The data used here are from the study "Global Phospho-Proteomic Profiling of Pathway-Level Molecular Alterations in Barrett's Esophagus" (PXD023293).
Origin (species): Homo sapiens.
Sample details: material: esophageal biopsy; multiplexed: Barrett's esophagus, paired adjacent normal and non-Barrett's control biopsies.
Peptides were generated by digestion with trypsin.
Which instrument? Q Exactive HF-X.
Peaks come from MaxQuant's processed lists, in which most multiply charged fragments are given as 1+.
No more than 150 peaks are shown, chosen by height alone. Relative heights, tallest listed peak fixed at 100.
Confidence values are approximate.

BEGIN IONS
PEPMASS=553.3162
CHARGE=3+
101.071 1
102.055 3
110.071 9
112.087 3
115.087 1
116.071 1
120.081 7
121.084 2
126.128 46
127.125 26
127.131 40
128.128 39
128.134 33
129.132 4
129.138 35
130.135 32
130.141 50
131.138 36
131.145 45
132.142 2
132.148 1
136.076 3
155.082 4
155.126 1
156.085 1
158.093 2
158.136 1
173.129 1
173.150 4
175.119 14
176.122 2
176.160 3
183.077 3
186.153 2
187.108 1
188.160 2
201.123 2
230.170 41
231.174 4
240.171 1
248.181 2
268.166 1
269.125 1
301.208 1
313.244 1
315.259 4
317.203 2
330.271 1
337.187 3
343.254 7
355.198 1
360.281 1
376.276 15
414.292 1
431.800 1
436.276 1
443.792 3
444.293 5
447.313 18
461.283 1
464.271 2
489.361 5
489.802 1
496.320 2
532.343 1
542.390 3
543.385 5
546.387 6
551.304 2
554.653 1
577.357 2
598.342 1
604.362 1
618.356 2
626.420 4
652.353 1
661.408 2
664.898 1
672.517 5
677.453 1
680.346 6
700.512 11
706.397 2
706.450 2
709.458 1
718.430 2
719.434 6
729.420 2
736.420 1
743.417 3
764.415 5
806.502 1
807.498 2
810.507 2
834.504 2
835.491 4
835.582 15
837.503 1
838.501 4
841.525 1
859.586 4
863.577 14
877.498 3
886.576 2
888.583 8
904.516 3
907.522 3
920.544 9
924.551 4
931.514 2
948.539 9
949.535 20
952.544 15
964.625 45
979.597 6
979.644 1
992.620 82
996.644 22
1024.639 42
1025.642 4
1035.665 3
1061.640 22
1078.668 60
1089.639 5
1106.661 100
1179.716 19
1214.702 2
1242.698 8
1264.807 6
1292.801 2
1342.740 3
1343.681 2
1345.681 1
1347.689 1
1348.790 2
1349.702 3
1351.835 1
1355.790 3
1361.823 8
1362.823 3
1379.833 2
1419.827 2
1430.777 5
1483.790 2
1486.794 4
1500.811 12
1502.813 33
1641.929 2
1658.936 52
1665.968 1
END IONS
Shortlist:
1. (tmt)-SFSEFGK(tmt)LER (0.90)
Chemical formula: C70[13C]8H122N16[15N]2O21 | Cleavages seen: 5 of 9 | Protein: Heterogeneous nuclear ribonucleoprotein R (HNRNPR, O43390) | Species: Homo sapiens | Observed mass: 1656.927 Da | Residues the ladder does not order: F5-E9
Fragment annotation: 102.06 imm. E; 112.09 imm. R-NH3; 120.08 imm. F; 121.08 imm. F isotope; 126.13 reporter; 127.13 reporter; 127.13 reporter; 128.13 reporter; 128.13 reporter; 129.13 reporter; 129.14 reporter; 130.14 reporter; 130.14 reporter; 131.14 reporter; 131.15 reporter; 132.14 reporter isotope; 132.15 reporter isotope; 158.09 y1-NH3; 175.12 y1; 176.12 y1 isotope; 230.17 intact tag; 231.17 intact tag isotope; 317.20 b1; 436.28 a2; 464.27 b2; 489.80 y6(2+); 551.30 b3; 652.35 a4; 680.35 b4